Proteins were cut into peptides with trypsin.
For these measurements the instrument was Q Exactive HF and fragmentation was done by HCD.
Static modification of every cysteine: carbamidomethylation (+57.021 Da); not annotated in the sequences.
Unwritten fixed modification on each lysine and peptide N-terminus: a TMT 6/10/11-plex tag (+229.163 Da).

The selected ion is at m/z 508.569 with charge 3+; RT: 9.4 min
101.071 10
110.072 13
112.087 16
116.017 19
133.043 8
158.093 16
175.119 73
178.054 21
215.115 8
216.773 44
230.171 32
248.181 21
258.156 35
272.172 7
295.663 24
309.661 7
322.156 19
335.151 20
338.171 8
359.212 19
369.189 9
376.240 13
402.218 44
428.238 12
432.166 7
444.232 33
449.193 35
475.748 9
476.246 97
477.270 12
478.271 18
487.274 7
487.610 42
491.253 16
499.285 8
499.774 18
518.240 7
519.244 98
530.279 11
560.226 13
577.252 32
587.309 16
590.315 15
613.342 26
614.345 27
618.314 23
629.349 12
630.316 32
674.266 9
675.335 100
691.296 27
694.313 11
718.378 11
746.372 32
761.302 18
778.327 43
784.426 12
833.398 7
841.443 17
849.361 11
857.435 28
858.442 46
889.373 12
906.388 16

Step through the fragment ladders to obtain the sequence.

The neutral mass calculated from the precursor m/z 508.569 and charge 3+ is 1522.685 Da.

Series: y; read from: C-terminus; start: water plus a proton (19.018):
y1 175.119: +156.101 = R
y2 335.151: +160.032 = C(+57.02)
y3 449.193: +114.042 = N
y4 577.252: +128.059 = Q
y5 691.296: +114.044 = N
y6 778.327: +87.031 = S
y7 849.361: +71.034 = A
y8 906.388: +57.027 = G
Delta (MH+ - last y): 617.30 = a gap that this step does not resolve

b ions, from the N-terminus, starting at a proton (1.007):
b1 359.212: +358.205 = E with the terminal +229.16
b2 519.244: +160.032 = C(+57.02)
b3 618.314: +99.070 = V
b4 675.335: +57.021 = G
b5 746.372: +71.037 = A
b6 833.398: +87.026 = S

Assigned peptide ECVGASNQNCR, theoretical mass 1522.682 Da.

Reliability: 0.99
Fragment assignments:
- 675.335: b(4)
- 519.244: b(2)
- 175.119: y(1)
- 778.327: y(6)
- 449.193: y(3)
- 746.372: b(5)
- 230.171: cleaved tag
- 577.252: y(4)
- 691.296: y(5)
- 618.314: b(3)
- 335.151: y(2)
- 359.212: b(1)
- 761.302: y(6)-NH3
- 112.087: immonium R-NH3
- 158.093: y(1)-NH3
- 906.388: y(8)
- 491.253: a(2)
- 590.315: a(3)
- 560.226: y(4)-NH3
- 718.378: a(5)
- 849.361: y(7)
- 101.071: immonium Q
- 674.266: y(5)-NH3
- 133.043: immonium C(cam)
- 432.166: y(3)-NH3
- 833.398: b(6)